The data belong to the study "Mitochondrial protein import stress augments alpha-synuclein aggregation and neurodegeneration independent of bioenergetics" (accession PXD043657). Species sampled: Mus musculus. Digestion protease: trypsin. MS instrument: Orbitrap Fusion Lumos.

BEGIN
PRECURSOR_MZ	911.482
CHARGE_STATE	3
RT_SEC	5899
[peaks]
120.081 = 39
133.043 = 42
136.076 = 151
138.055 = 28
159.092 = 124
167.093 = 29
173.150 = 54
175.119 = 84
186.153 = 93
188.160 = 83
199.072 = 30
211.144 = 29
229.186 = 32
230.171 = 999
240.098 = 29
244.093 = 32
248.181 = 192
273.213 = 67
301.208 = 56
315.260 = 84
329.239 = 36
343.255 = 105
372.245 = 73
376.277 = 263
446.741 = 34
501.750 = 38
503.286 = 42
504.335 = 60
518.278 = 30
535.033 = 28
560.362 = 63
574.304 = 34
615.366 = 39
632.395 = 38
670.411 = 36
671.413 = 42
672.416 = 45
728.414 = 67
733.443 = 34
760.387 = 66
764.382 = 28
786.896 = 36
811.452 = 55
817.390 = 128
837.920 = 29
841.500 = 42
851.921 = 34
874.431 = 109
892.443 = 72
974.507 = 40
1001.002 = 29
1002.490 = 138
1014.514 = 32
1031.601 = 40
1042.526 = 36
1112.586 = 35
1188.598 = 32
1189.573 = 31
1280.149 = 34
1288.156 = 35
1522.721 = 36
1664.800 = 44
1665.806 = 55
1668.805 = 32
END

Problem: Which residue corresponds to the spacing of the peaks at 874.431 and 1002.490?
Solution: Gap of 128.059 observed, consistent with residue mass 128.059 for glutamine (Q).

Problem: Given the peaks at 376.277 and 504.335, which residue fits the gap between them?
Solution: The observed gap, 128.058, agrees with the residue mass of glutamine (Q), 128.059.

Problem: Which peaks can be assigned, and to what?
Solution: immonium C(cam) (133.043) | immonium W (159.092) | intact tag (230.171) | a1 (315.260) | b1 (343.255) | y1 (376.277) | b2 (503.286) | y2 (504.335) | y3-NH3 (615.366) | y3 (632.395) | y4 (733.443) | b4 (760.387) | b10++ (786.896) | b5 (874.431) | b6 (1002.490) | y7 (1031.601)

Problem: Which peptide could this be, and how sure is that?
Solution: [TMT6plex]-LC[Carbamidomethyl]QENQWLRDELANTQQK[TMT6plex]
Chance of being right: 99%
Competing matches: n/a